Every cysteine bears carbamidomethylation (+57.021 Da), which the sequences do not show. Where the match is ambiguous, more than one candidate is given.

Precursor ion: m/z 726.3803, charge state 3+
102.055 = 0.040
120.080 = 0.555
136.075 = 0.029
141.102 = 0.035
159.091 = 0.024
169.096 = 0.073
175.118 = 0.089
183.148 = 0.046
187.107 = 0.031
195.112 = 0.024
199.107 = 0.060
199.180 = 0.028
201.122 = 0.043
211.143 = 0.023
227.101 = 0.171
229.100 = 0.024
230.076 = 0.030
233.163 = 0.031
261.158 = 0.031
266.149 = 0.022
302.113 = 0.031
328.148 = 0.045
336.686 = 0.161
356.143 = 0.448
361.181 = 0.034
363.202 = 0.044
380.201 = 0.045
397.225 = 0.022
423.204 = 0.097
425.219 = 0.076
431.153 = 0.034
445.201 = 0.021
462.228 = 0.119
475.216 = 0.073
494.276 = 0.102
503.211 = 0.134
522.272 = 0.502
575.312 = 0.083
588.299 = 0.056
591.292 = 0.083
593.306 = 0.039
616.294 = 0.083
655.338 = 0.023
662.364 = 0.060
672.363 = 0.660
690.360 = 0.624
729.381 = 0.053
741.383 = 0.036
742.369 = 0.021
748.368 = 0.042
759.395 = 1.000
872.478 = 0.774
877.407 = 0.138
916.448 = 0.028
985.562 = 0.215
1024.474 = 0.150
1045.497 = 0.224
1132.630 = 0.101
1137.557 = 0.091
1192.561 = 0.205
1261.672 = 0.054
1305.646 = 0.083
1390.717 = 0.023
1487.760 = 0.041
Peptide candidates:
1) PAPPPMVPEEFLISPITGER [confident, 99%]
PTMs: none | Elemental formula: C100H157N23O29S | Share of listed intensity explained: 89% | Bonds covered: 16 of 19 | Measured neutral mass: 2176.119 Da | Residues whose order the peaks leave open: P1-A2, P5-M6, G18-E19
Ions assigned:
* 175.12 = y1
* 361.18 = y3
* 462.23 = y4
* 575.31 = y5
* 672.36 = y6
* 336.69 = y6++
* 759.40 = y7
* 380.20 = y7++
* 872.48 = y8
* 985.56 = y9
* 1132.63 = y10
* 1261.67 = y11
* 1390.72 = y12
* 1487.76 = y13
* 169.10 = b2
* 266.15 = b3
* 363.20 = b4
* 591.29 = b6
* 690.36 = b7
* 916.45 = b9
* 1045.50 = b10
* 1192.56 = b11
* 1305.65 = b12
* 445.20 = y4-NH3
* 655.34 = y6-NH3
* 741.38 = y7-H2O
* 742.37 = y7-NH3
* 141.10 = a2
* 662.36 = a7
* 183.15 = int. PI-CO
* 195.11 = int. PP
* 199.11 = int. PE-CO
* 201.12 = int. IS
* 211.14 = int. PI
* 227.10 = int. PE
* 229.10 = int. PM
* 233.16 = int. FL-CO
* 261.16 = int. FL
* 356.14 = int. PEE
* 423.20 = int. PPPM
* 425.22 = int. PPMV
* 503.21 = int. PEEF
* 522.27 = int. PPPMV
* 616.29 = int. PEEFL
* 729.38 = int. PEEFLI
* 102.06 = imm E
* 120.08 = imm F

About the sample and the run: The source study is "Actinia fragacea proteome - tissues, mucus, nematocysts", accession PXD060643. This one is from Actinia fragacea. SDT lysis with sonication (tissues homogenised), FASP with trypsin digestion, C18 desalting; nano-LC-MS/MS on PepMap C18 column, Q Exactive HF, positive mode, data-dependent top-15 acquisition. Conditions of this sample: extract: SDT buffer protein extract, trypsin digest. Proteolytic enzyme: trypsin. The peptide ions were fragmented by HCD; the mass spectrometer was Q Exactive HF.